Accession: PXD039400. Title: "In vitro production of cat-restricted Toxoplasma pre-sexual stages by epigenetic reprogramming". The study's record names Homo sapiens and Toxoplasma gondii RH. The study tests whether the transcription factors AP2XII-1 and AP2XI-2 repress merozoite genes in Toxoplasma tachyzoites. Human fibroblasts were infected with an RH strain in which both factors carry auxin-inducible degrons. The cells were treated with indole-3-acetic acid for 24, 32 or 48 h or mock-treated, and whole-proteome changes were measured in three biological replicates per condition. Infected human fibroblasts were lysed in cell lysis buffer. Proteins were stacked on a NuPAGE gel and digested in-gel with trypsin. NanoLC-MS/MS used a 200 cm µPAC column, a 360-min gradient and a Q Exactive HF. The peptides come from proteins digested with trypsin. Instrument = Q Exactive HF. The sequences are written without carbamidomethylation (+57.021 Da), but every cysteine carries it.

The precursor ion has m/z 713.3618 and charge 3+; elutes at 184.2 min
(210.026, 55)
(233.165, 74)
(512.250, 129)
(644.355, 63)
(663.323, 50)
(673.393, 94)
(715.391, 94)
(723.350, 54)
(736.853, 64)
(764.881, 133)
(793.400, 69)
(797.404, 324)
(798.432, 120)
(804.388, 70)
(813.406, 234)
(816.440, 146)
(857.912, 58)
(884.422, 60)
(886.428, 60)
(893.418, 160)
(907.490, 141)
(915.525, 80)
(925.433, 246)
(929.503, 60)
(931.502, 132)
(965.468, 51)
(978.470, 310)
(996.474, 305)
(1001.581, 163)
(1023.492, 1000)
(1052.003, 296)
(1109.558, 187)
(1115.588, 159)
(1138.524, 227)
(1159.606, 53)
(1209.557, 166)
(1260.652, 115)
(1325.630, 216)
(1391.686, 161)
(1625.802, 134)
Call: AHPGPLAATLADPEGW(diox)ALYR, outside chance, 35%
Matched peaks:
(210.026, 55) none
(233.165, 74) none
(512.250, 129) y8++
(644.355, 63) b7
(663.323, 50) none
(673.393, 94) none
(715.391, 94) b8
(723.350, 54) y5-NH3
(736.853, 64) none
(764.881, 133) none
(793.400, 69) none
(797.404, 324) y6
(798.432, 120) b9-H2O
(804.388, 70) none
(813.406, 234) none
(816.440, 146) b9
(857.912, 58) none
(884.422, 60) none
(886.428, 60) none
(893.418, 160) none
(907.490, 141) none
(915.525, 80) none
(925.433, 246) none
(929.503, 60) none
(931.502, 132) none
(965.468, 51) none
(978.470, 310) none
(996.474, 305) none
(1001.581, 163) none
(1023.492, 1000) y8
(1052.003, 296) none
(1109.558, 187) none
(1115.588, 159) b12
(1138.524, 227) y9
(1159.606, 53) none
(1209.557, 166) y10
(1260.652, 115) none
(1325.630, 216) none
(1391.686, 161) none
(1625.802, 134) none